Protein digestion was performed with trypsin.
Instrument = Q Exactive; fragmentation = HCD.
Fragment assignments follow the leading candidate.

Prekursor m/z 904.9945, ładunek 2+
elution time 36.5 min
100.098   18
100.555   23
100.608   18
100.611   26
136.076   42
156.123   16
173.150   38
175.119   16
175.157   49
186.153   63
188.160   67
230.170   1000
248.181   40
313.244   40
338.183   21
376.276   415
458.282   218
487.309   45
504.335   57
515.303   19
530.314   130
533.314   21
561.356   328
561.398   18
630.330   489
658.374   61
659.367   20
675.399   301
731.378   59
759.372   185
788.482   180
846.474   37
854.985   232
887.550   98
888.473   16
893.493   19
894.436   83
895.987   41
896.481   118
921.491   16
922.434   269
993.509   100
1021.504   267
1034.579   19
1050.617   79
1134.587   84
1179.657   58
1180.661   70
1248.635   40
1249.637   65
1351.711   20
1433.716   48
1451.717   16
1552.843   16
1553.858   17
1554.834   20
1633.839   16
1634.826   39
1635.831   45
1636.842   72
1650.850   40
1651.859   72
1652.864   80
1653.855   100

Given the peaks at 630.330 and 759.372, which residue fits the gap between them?
For a gap of 129.042, the match is glutamate (E), with residue mass 129.043.

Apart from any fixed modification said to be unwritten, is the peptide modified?
Yes. Mods: a TMT 6/10/11-plex tag on the N-terminus, succinylation on K1 and a TMT 6/10/11-plex tag on K11.

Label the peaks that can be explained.
376.276 y(1) +K(tmt) | 504.335 y(2) +Q | 561.356 y(3) +G | 675.399 y(4) +N | 788.482 y(5) +I | 887.550 y(6) +V | 1050.617 y(7) +Y | 1179.657 y(8) +E | 1351.711 y(10) +GD | 458.282 b(1) +(tmt)-K(succ) | 515.303 b(2) +G | 630.330 b(3) +D | 759.372 b(4) +E | 922.434 b(5) +Y | 1021.504 b(6) +V | 1134.587 b(7) +I | 1248.635 b(8) +N | 1433.716 b(10) +GQ | 658.374 y(4)-NH3 | 487.309 a(2) | 731.378 a(4) | 894.436 a(5) | 993.509 a(6) | 895.987 precursor-H2O++ | 896.481 precursor-NH3++ | 136.076 Y immonium | 230.170 tag ion | 1180.661 y(8) iso1

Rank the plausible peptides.
(tmt)-K(succ)GDEYVINGQK(tmt)
Est. probability: 90%